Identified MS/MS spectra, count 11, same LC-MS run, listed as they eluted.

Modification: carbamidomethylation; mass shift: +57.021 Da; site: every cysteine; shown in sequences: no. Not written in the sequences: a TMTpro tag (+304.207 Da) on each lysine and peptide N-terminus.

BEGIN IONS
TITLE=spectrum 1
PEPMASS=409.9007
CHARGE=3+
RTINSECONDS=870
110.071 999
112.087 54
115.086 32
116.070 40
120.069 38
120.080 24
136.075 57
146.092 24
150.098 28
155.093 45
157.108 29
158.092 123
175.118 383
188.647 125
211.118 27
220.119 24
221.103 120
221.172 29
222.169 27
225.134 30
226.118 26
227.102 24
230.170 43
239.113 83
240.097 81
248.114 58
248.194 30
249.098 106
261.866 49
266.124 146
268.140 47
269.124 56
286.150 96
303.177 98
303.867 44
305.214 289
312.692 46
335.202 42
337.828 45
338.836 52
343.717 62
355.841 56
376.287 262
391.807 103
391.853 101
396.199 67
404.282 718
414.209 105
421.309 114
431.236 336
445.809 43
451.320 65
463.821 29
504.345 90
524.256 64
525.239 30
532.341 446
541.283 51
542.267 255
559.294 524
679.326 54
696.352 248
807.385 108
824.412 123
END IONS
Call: VQHQQQR (confidence 0.99)
Calculated mass: 1226.6805 Da
Share of listed intensity explained: 72%
Backbone bonds with an ion: 6 of 6
Protein: INO80 complex subunit D (Ino80d, Q66JY2)
Identified fragments: y1+ at 175.118 | y2+ at 303.177 | y3+ at 431.236 | y4+ at 559.294 | y5+ at 696.352 | y6+ at 824.412 | b1+ at 404.282 | b2+ at 532.341 | b3++ at 335.202 | y1-H2O+ at 157.108 | y1-NH3+ at 158.092 | y2-NH3+ at 286.150 | y3-NH3+ at 414.209 | y4-H2O+ at 541.283 | y4-NH3+ at 542.267 | y5-NH3+ at 679.326 | y6-NH3+ at 807.385 | a1+ at 376.287 | a2+ at 504.345 | int. QH at 266.124 | imm. H at 110.071 | imm. R-NH3 at 112.087 | intact tag at 305.214

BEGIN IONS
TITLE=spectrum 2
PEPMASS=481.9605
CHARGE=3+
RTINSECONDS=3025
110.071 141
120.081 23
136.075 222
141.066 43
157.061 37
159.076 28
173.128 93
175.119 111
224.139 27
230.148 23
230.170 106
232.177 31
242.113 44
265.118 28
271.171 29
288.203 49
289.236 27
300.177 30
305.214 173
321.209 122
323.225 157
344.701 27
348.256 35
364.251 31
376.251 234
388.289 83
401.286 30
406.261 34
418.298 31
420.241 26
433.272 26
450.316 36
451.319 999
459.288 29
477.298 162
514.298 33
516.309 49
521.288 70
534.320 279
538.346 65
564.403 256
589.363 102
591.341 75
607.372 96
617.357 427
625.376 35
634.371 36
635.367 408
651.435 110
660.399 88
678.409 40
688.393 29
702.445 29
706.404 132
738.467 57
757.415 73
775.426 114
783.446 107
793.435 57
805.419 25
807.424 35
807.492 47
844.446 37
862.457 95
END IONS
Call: ATGTASSLK (confidence 0.99)
Calculated mass: 1442.8590 Da
Share of listed intensity explained: 61%
Backbone bonds with an ion: 8 of 8
Protein: G-patch domain and KOW motifs-containing protein (Gpkow, Q56A08)
Identified fragments: y1+ at 451.319 | y2+ at 564.403 | y3+ at 651.435 | y4+ at 738.467 | b1+ at 376.251 | b2+ at 477.298 | b3+ at 534.320 | b4+ at 635.367 | b5+ at 706.404 | b6+ at 793.435 | b2-H2O+ at 459.288 | b3-H2O+ at 516.309 | b4-H2O+ at 617.357 | b5-H2O+ at 688.393 | b6-H2O+ at 775.426 | b7-H2O+ at 862.457 | a1+ at 348.256 | a4+ at 607.372 | a5+ at 678.409 | int. TG-H2O at 141.066 | int. TG at 159.076 | intact tag at 305.214

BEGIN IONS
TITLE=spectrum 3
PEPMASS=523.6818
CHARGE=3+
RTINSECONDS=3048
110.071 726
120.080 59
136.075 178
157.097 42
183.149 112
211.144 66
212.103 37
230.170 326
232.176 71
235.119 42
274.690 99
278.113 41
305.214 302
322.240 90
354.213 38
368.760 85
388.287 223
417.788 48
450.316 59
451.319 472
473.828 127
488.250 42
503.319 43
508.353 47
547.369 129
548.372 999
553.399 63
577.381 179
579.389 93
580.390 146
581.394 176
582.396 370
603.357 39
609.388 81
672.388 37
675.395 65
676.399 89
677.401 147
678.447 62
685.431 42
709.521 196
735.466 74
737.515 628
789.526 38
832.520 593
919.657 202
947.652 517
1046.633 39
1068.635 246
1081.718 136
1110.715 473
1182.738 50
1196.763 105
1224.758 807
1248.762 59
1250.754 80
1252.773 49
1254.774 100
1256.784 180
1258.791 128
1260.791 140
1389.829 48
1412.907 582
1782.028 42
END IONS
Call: KPGGGLK (confidence 0.98)
Calculated mass: 1568.0231 Da
Share of listed intensity explained: 21%
Backbone bonds with an ion: 5 of 6
Protein: Inter-alpha-trypsin inhibitor heavy chain H4 (ITIH4, Q3T052)
Identified fragments: y1+ at 451.319 | y4+ at 678.447 | y5+ at 735.466 | y6+ at 832.520 | b1+ at 737.515 | b2++ at 417.788 | b5++ at 503.319 | a1+ at 709.521 | intact tag at 305.214

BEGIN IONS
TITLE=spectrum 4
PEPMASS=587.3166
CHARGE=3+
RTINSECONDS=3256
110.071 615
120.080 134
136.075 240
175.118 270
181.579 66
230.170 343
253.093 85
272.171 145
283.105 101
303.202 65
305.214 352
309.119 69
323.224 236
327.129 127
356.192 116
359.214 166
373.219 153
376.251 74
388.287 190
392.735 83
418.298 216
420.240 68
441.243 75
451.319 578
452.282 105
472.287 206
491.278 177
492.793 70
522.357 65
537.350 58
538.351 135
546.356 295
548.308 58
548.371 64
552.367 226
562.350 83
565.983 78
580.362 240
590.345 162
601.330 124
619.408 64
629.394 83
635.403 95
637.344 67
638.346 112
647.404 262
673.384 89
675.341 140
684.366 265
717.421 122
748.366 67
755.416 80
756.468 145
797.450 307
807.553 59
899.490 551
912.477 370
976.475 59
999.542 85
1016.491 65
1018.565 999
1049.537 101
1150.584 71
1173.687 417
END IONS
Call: LQTHDIM(ox)EVPTR (confidence 0.99)
Calculated mass: 1758.9259 Da
Share of listed intensity explained: 42%
Backbone bonds with an ion: 10 of 11
Protein: WASH complex subunit 5 (Washc5, Q8C2E7)
Identified fragments: y1+ at 175.118 | y3+ at 373.219 | y4+ at 472.287 | y5+ at 601.330 | y6+ at 748.366 | y8+ at 976.475 | b1+ at 418.298 | b2+ at 546.356 | b3+ at 647.404 | b4++ at 392.735 | b5+ at 899.490 | y3-NH3+ at 356.192 | y6-CH4SO+ at 684.366 | y7-CH4SO+ at 797.450 | y8-CH4SO+ at 912.477 | y9-CH4SO+ at 1049.537 | y10-CH4SO+ at 1150.584 | b3-H2O+ at 629.394 | b5-H2O++ at 441.243 | a3+ at 619.408 | p-CH4SO+++ at 565.983 | imm. H at 110.071 | intact tag at 305.214

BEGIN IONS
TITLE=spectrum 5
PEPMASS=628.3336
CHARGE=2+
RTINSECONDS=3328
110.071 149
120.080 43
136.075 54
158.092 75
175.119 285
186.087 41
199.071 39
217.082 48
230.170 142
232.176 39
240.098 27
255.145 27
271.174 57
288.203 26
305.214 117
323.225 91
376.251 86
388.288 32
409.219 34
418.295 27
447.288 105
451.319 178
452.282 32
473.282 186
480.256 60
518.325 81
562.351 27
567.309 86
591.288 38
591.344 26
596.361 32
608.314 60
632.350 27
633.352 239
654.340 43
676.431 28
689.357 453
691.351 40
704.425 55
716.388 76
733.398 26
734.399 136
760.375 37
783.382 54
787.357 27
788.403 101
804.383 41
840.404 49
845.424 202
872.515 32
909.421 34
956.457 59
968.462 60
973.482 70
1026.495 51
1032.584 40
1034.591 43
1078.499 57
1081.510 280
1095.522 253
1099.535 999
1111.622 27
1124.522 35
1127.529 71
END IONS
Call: FDSEGQLR (confidence 0.99)
Calculated mass: 1254.6529 Da
Share of listed intensity explained: 27%
Backbone bonds with an ion: 7 of 7
Protein: Phosphoenolpyruvate carboxykinase [GTP], mitochondrial (Pck2, Q8BH04)
Identified fragments: y1+ at 175.119 | y2+ at 288.203 | y4+ at 473.282 | y6+ at 689.357 | y7+ at 804.383 | b1+ at 452.282 | b2+ at 567.309 | b3+ at 654.340 | b4+ at 783.382 | b5+ at 840.404 | b6+ at 968.462 | y1-NH3+ at 158.092 | y2-NH3+ at 271.174 | y7-NH3+ at 787.357 | imm. F at 120.080 | intact tag at 305.214
Likely also present: AAADTLQGPM(ox)QAAYR/3 at m/z 628.66, with y3+ at 409.219 | b2+ at 447.288 | y4+ at 480.256 | b3+ at 518.325 | y5+ at 608.314 | b4+ at 633.352 | b5+ at 734.399 | y8+ at 909.421

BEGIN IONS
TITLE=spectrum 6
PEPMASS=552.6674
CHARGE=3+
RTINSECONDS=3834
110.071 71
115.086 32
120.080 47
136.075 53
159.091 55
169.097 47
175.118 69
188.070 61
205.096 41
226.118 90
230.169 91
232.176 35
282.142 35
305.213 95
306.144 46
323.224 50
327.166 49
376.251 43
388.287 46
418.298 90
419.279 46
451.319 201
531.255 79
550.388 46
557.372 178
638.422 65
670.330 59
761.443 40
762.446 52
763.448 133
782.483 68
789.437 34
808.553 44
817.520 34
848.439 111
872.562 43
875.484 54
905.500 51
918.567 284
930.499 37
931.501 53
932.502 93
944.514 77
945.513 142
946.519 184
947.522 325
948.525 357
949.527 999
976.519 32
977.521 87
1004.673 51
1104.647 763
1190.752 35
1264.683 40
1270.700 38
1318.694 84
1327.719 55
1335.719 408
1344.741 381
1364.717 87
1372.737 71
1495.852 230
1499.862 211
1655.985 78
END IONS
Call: AKPVWYAGR (confidence 0.90)
Calculated mass: 1654.9804 Da
Share of listed intensity explained: 8%
Backbone bonds with an ion: 5 of 8
Protein: 2-oxoglutarate dehydrogenase complex component E1 (Ogdh, Q60597)
Identified fragments: y1+ at 175.118 | y7+ at 848.439 | b1+ at 376.251 | b2+ at 808.553 | b4+ at 1004.673 | b5+ at 1190.752 | p+ at 1655.985 | imm. Y at 136.075 | imm. W at 159.091 | intact tag at 305.213

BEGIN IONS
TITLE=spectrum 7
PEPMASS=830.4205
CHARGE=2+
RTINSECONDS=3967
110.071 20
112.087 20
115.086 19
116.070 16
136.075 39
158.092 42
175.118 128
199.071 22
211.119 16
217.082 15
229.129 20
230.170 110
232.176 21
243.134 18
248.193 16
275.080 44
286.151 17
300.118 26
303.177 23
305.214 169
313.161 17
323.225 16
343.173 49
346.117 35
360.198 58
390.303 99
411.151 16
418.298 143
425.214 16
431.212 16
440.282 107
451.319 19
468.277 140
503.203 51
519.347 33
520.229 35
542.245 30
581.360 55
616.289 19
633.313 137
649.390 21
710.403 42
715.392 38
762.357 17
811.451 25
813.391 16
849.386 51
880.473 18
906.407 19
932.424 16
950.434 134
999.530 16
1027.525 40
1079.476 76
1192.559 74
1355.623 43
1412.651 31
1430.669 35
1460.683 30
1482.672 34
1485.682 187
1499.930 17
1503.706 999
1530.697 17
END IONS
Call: YIETSELCGGAR (confidence 0.99)
Calculated mass: 1658.8259 Da
Share of listed intensity explained: 44%
Backbone bonds with an ion: 10 of 11
Protein: Dynamin-1-like protein (Dnm1l, Q8K1M6)
Identified fragments: y1+ at 175.118 | y3+ at 303.177 | y4+ at 360.198 | y5+ at 520.229 | y6+ at 633.313 | y7+ at 762.357 | y8+ at 849.386 | y9+ at 950.434 | y10+ at 1079.476 | y11+ at 1192.559 | b1+ at 468.277 | b2+ at 581.360 | b3+ at 710.403 | b4+ at 811.451 | b6+ at 1027.525 | y1-NH3+ at 158.092 | y2-NH3+ at 229.129 | y3-NH3+ at 286.151 | y4-NH3+ at 343.173 | y5-NH3+ at 503.203 | y6-NH3+ at 616.289 | y9-H2O+ at 932.424 | b5-H2O+ at 880.473 | a1+ at 440.282 | a6+ at 999.530 | int. CGG at 275.080 | int. CGGA at 346.117 | int. IETS at 431.212 | imm. R-NH3 at 112.087 | imm. Y at 136.075 | intact tag at 305.214

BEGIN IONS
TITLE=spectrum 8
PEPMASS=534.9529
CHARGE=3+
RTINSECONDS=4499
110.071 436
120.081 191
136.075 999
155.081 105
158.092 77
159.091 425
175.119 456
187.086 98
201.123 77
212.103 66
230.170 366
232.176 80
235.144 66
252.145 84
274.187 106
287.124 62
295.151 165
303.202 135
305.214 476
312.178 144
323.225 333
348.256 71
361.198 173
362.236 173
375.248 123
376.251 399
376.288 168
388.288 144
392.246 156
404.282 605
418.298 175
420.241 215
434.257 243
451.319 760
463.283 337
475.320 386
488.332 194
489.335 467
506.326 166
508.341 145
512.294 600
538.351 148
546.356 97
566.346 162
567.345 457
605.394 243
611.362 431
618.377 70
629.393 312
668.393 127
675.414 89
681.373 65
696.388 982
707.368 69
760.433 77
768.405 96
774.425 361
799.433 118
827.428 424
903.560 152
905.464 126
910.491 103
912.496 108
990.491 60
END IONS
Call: ALWCSDDK (confidence 0.99)
Calculated mass: 1601.8369 Da
Share of listed intensity explained: 19%
Backbone bonds with an ion: 7 of 7
Protein: Serine-threonine kinase receptor-associated protein (Strap, Q9Z1Z2)
Identified fragments: y1+ at 451.319 | y2+ at 566.346 | y3+ at 681.373 | y4+ at 768.405 | b1+ at 376.251 | b2+ at 489.335 | b3+ at 675.414 | a1+ at 348.256 | imm. W at 159.091 | intact tag at 305.214

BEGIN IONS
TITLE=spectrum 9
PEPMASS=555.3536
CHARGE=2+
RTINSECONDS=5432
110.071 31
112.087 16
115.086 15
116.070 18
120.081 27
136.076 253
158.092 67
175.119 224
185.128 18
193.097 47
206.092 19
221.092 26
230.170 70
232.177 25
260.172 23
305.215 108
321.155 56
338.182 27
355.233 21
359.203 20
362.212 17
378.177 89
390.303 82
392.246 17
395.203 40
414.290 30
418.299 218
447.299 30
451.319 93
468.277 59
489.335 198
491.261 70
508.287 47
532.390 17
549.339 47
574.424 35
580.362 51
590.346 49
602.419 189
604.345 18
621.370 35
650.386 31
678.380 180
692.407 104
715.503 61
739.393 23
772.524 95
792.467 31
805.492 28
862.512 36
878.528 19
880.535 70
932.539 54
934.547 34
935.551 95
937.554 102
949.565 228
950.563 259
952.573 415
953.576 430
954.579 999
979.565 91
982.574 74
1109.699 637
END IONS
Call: IAILGYR (confidence 0.90); else LAILGYR (confidence 0.05)
The I/L forms fit the peaks equally well.
Calculated mass: 1108.6929 Da
Share of listed intensity explained: 41%
Backbone bonds with an ion: 6 of 6
Identified fragments, taking the likeliest candidate: y1+ at 175.119 | y2+ at 338.182 | y3+ at 395.203 | y4+ at 508.287 | y5+ at 621.370 | y6+ at 692.407 | b1+ at 418.299 | b2+ at 489.335 | b3+ at 602.419 | b4+ at 715.503 | b5+ at 772.524 | y1-NH3+ at 158.092 | y2-NH3+ at 321.155 | y3-NH3+ at 378.177 | y4-NH3+ at 491.261 | y5-NH3+ at 604.345 | a1+ at 390.303 | a3+ at 574.424 | p+ at 1109.699 | int. AILG at 355.233 | imm. R-NH3 at 112.087 | imm. Y at 136.076 | intact tag at 305.215

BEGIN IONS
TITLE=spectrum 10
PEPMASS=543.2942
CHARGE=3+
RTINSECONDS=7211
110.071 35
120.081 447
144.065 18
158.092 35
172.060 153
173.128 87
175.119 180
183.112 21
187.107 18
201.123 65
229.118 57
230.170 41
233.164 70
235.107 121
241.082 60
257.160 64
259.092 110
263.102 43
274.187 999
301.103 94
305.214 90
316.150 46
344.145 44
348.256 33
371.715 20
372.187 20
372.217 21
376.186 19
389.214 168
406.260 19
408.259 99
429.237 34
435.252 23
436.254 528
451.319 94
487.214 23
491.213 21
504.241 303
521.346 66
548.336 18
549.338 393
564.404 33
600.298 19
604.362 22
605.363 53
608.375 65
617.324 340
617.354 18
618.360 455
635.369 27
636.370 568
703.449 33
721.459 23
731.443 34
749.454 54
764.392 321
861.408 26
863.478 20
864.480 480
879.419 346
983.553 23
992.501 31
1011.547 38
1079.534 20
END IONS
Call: MLSLDFLDDVR (confidence 0.99)
Calculated mass: 1626.8612 Da
Share of listed intensity explained: 86%
Backbone bonds with an ion: 10 of 10
Protein: Signal peptidase complex catalytic subunit SEC11A (Sec11a, Q9R0P6)
Identified fragments: y1+ at 175.119 | y2+ at 274.187 | y3+ at 389.214 | y4+ at 504.241 | y5+ at 617.324 | y6+ at 764.392 | y7+ at 879.419 | y8+ at 992.501 | y9+ at 1079.534 | b1+ at 436.254 | b2+ at 549.338 | b3+ at 636.370 | b4+ at 749.454 | b5+ at 864.480 | b6+ at 1011.547 | y1-NH3+ at 158.092 | y2-NH3+ at 257.160 | y3-NH3+ at 372.187 | y4-NH3+ at 487.214 | y5-NH3+ at 600.298 | y7-H2O+ at 861.408 | b3-H2O+ at 618.360 | b4-H2O+ at 731.443 | a1+ at 408.259 | a2+ at 521.346 | a3+ at 608.375 | a4+ at 721.459 | a6+ at 983.553 | int. LS-CO at 173.128 | int. LS-H2O at 183.112 | int. LS at 201.123 | int. LD at 229.118 | int. DF-CO at 235.107 | int. DF at 263.102 | int. SLD at 316.150 | int. LDD at 344.145 | int. LDF at 376.186 | int. DFLD at 491.213 | imm. F at 120.081 | intact tag at 305.214

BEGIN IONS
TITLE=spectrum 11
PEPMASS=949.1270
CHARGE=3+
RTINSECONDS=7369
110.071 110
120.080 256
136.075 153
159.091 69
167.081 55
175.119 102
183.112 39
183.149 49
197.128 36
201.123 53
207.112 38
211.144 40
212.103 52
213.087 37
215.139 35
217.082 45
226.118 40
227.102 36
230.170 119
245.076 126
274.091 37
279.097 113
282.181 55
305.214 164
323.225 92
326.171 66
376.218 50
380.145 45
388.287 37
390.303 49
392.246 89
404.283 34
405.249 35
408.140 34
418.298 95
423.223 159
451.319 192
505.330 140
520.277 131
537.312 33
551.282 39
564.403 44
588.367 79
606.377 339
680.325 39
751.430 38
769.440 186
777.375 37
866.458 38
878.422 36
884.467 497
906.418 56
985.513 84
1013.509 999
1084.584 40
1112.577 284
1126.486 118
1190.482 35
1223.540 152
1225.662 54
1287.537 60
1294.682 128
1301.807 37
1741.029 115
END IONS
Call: SLTYDEVISFVPPPLDQEEM(ox)ES (confidence 0.90)
Calculated mass: 2844.3588 Da
Share of listed intensity explained: 75%
Backbone bonds with an ion: 10 of 21
Protein: Mitogen-activated protein kinase 14 (Mapk14, P47811)
Identified fragments: y10+ at 1190.482 | y11+ at 1287.537 | b1+ at 392.246 | b2+ at 505.330 | b3+ at 606.377 | b4+ at 769.440 | b5+ at 884.467 | b6+ at 1013.509 | b7+ at 1112.577 | b8+ at 1225.662 | y2-H2O+ at 217.082 | y10-CH4SO+ at 1126.486 | y11-CH4SO+ at 1223.540 | b3-H2O+ at 588.367 | b4-H2O+ at 751.430 | b5-H2O+ at 866.458 | b9-H2O+ at 1294.682 | a6+ at 985.513 | a7+ at 1084.584 | int. IS-H2O at 183.112 | int. PL-CO at 183.149 | int. VP at 197.128 | int. IS at 201.123 | int. PL at 211.144 | int. LT at 215.139 | int. DE at 245.076 | int. YD at 279.097 | int. PLD at 326.171 | int. TYD at 380.145 | int. PPPL at 405.249 | int. YDE at 408.140 | int. PPLD at 423.223 | int. PPPLD at 520.277 | int. PPLDQ at 551.282 | int. PPLDQE at 680.325 | imm. F at 120.080 | imm. Y at 136.075 | intact tag at 305.214

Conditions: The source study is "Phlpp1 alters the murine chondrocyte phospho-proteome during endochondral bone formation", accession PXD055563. Taxon: Mus musculus. The sample: material: chondrocytes; extract: total protein (unenriched); fraction: 09. Proteins were subjected to digestion with trypsin. Instrument used: Orbitrap Fusion Lumos.